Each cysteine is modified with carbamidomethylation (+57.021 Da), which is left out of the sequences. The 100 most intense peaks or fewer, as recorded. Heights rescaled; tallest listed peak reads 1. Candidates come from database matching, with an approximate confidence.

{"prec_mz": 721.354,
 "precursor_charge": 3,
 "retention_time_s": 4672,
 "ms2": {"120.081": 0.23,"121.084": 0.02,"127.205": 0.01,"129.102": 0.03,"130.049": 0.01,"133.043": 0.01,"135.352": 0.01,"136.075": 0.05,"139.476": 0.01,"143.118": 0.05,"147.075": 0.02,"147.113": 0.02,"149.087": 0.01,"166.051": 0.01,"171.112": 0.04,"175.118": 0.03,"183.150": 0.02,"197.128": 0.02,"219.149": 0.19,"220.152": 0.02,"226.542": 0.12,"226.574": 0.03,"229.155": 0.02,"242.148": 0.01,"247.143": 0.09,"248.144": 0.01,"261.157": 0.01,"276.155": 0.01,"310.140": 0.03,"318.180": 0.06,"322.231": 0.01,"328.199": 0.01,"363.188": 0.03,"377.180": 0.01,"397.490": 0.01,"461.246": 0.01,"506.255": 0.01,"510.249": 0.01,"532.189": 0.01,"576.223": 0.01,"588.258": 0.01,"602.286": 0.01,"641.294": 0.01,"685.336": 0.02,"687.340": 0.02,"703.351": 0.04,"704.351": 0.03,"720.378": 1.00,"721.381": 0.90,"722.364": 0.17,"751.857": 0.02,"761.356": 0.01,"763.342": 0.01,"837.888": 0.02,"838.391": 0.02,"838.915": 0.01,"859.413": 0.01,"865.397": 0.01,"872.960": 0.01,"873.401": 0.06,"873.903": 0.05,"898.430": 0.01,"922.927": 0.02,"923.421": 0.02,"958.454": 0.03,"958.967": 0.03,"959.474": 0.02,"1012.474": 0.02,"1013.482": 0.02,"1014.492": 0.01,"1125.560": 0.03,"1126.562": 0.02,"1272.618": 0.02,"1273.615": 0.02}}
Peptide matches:
- FVAVAGDETFLNKEMFSEK	99%
Mods: none | Elemental formula: C98H148N22O31S | Calculated monoisotopic mass: 2161.0402 Da | Matched intensity: 31% | Backbone bonds with an ion: 15 of 18 | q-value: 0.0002 | From protein: DUF4895 domain-containing protein (CBS1_06815, A0AAE5XB88) | Protein's organism: Fervidobacterium changbaicum | Neutral mass: 2161.040 Da | Stretches of unproven order: F1-V2, G6-D7, K13-E14
Matched peaks:
imm(F): 120.081
imm(F) 13C: 121.084
y1-H2O: 129.102
internal VA-CO: 143.118
y1: 147.113
internal VA: 171.112
a2: 219.149
a2 13C: 220.152
internal AVA: 242.148
b2: 247.143
b2 13C: 248.144
internal FL: 261.157
y2: 276.155
b3: 318.180
y3: 363.188
y4: 510.249
y5: 641.294
y11(2+): 687.340
y12(2+): 751.857
y14(2+): 837.888
y14(2+) 13C: 838.391
y15(2+): 873.401
y15(2+) 13C: 873.903
y7: 898.430
y16(2+): 922.927
y16(2+) 13C: 923.421
y17(2+): 958.454
y8: 1012.474
y8 13C: 1013.482
y8 13C2: 1014.492
y9: 1125.560
y9 13C: 1126.562
y10: 1272.618
y10 13C: 1273.615

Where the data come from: The biological material was derived from Fervidobacterium changbaicum. Sample conditions: strain: CBS-1; genome: CP026721. The digest was prepared with trypsin. Data were collected on Orbitrap Exploris 480.